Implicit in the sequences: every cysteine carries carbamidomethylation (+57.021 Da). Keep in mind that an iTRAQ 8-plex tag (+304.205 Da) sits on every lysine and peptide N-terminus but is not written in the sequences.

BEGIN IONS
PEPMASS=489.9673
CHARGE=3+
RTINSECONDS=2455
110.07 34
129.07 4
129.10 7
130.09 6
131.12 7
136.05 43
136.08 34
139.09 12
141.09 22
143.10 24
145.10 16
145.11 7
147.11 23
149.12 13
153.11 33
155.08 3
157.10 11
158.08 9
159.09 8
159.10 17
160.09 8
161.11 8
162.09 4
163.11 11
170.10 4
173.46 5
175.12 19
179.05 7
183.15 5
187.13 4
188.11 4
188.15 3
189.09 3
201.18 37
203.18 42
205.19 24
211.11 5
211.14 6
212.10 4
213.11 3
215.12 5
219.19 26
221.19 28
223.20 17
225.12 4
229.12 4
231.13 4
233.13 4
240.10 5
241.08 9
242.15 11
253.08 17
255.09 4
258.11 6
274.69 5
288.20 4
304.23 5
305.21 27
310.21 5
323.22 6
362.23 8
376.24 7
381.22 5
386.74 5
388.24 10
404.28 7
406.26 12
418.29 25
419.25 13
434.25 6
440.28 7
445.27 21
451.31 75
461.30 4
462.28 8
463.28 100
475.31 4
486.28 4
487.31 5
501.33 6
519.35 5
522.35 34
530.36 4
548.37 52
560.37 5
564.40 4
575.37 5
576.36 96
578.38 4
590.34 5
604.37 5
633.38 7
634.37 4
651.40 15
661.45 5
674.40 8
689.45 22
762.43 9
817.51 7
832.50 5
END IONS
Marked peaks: 451.31 (y1) | 522.35 (y2) | 651.40 (y3) | 406.26 (b1) | 463.28 (b2) | 576.36 (b3) | 689.45 (b4) | 817.51 (b5) | 633.38 (y3-H2O) | 634.37 (y3-NH3) | 762.43 (y4-NH3) | 381.22 (y4-H2O^2) | 445.27 (b2-H2O) | 548.37 (a3) | 661.45 (a4)
Match: TGILQEAK
How sure: 99%
Other candidates: none
Monoisotopic mass: 1466.8918 Da
Precursor error: -8.0 ppm
Backbone bonds with an ion: 7 of 7
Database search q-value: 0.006
From protein: Synaptopodin-2 (SYNPO2, A0A4X1V8J5)
Measured neutral mass: 1466.880 Da

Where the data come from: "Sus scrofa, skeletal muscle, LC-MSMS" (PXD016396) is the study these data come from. Sample species: Sus scrofa domesticus. Enzymatic digestion was performed using trypsin. Peptides were fragmented with HCD and the spectra were recorded on Orbitrap Fusion.